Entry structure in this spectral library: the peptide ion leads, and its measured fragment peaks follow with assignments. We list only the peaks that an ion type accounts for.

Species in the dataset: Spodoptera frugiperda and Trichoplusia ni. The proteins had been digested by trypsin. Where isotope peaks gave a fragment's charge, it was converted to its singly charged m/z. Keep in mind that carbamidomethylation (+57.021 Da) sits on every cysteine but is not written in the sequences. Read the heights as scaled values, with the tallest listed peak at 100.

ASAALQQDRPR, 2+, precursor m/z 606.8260
175.12   1 y1
212.10   2 b3-H2O
230.11   1 b3
272.17   3 y2
301.15   2 b4
414.23   1 b5
428.27   5 y3
597.82   2 precursor-H2O++
654.34   2 y5-NH3
782.39   4 y6-NH3
941.48   2 b9
966.51   1 y8-NH3
1212.65   100 precursor
Match confidence: 99%

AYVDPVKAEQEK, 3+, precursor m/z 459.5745
129.10   19 y1-H2O
130.09   8 y1-NH3
136.08   42 Y immonium
147.11   10 y1
169.13   10 int. PV-CO
197.13   5 int. PV
207.11   39 a2
215.10   4 int. VD
235.11   9 b2
258.14   5 y2-H2O
533.26   4 y4
604.30   17 y5
653.35   9 y11++
732.39   35 y6
831.46   14 y7
928.51   100 y8
1043.54   30 y9
1142.61   17 y10
Match confidence: 99%

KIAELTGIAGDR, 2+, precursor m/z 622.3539
175.12   5 y1
689.35   22 y7
802.45   23 y8
931.50   12 y9
1002.52   100 y10
1115.61   17 y11
1243.70   68 precursor
Match confidence: 99%

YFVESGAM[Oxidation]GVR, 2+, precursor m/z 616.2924
120.08   16 F immonium
136.08   41 Y immonium
175.12   4 y1
201.12   5 int. VE-CO
219.15   7 int. FV-CO
229.12   7 int. VE
247.14   4 int. FV
283.14   100 a2
311.14   64 b2
316.15   2 int. VES
331.21   4 y3
376.19   2 int. FVE
410.21   7 b3
414.25   1 y4-CH4SO
478.24   3 y4
485.28   2 y5-CH4SO
539.25   1 b4
542.31   12 y6-CH4SO
549.28   3 y5
606.30   17 y6
629.34   32 y7-CH4SO
675.32   2 y7-H2O
693.34   54 y7
758.38   53 y8-CH4SO
804.37   8 y8-H2O
822.38   77 y8
857.45   73 y9-CH4SO
903.43   5 y9-H2O
921.45   84 y9
1004.52   9 y10-CH4SO
1068.52   12 y10
Match confidence: 99%